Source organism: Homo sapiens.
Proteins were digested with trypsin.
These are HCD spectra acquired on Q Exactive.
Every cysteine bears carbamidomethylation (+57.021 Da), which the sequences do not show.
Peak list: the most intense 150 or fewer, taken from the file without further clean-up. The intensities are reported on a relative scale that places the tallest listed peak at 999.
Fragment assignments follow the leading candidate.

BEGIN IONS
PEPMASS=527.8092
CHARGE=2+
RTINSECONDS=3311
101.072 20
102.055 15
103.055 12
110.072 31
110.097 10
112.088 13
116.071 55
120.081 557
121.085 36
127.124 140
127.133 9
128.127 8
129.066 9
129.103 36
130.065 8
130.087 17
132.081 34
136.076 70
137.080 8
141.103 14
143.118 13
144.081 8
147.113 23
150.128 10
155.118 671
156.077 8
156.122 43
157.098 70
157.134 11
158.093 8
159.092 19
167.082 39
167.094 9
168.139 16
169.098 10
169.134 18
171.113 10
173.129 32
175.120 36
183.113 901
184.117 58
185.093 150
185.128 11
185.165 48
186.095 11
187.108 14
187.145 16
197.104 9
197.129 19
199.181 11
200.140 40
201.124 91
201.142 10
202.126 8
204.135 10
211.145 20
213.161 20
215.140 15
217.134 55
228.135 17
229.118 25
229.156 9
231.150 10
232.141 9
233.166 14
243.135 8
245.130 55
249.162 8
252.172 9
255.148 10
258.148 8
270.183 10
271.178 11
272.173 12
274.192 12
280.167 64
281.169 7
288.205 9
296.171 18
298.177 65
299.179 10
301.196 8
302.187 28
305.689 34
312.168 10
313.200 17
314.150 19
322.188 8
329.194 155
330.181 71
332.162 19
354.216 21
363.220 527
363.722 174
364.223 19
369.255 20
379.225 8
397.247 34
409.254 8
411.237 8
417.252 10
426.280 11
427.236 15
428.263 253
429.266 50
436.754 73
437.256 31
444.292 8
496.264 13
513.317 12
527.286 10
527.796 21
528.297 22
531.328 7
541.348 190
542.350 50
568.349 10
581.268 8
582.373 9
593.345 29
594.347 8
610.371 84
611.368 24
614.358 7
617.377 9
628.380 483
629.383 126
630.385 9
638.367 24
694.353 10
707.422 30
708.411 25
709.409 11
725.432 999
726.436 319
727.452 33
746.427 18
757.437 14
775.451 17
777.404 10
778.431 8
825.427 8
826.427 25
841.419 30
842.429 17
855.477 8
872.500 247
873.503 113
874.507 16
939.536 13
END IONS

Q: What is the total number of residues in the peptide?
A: Its length is 10 residues.

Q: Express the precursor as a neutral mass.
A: Result 1053.604 Da; calc: (m/z − 1.00728) × 2.

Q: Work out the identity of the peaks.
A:
* 112.088 = imm R-NH3
* 120.081 = imm F
* 121.085 = imm F M+1
* 158.093 = y1-NH3
* 173.129 = a2
* 175.120 = y1
* 183.113 = b2-H2O
* 184.117 = b2-H2O M+1
* 201.124 = b2
* 202.126 = b2 M+1
* 270.183 = a3
* 271.178 = y2-NH3
* 280.167 = b3-H2O
* 281.169 = b3-H2O M+1
* 288.205 = y2
* 298.177 = b3
* 299.179 = b3 M+1
* 305.689 = y6²⁺
* 379.225 = y7²⁺
* 427.236 = b4-H2O
* 513.317 = y5
* 593.345 = y6-NH3
* 594.347 = y6-NH3 M+1
* 610.371 = y6
* 611.368 = y6 M+1
* 757.437 = y7

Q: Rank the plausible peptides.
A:
1. SLPFPAPGLR (prob. 0.98)

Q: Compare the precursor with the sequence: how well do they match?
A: By calculation the m/z is 527.8058, which means an error of +6.4 ppm.

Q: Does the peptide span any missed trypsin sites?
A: It has none.